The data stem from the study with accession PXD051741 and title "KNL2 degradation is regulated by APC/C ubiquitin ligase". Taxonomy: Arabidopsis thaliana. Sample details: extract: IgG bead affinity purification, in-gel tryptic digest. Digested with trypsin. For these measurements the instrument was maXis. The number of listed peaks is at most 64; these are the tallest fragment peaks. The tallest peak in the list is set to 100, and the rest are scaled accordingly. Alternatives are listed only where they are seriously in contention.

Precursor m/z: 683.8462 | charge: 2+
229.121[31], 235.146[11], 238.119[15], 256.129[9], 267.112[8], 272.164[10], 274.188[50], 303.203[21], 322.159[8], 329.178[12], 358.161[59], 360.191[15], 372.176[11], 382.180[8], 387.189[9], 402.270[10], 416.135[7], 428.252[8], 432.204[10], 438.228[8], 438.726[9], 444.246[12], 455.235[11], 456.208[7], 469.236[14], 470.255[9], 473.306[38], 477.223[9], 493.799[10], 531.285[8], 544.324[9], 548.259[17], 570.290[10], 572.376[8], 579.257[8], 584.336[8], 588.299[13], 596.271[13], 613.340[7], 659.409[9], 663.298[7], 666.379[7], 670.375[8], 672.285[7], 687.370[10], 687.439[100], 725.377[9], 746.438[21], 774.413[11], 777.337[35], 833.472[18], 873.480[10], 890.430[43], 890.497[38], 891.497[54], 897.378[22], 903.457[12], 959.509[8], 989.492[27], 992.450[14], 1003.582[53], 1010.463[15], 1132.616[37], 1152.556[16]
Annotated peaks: y4 at 477.223; y5 at 548.259; y6 at 663.298; y7 at 777.337; y8 at 890.430; y9 at 989.492; y10 at 1152.556; b3-18 at 360.191; b6-17 at 687.370
Ranked matches: {"LTYVLNDANDTK": "99%"}
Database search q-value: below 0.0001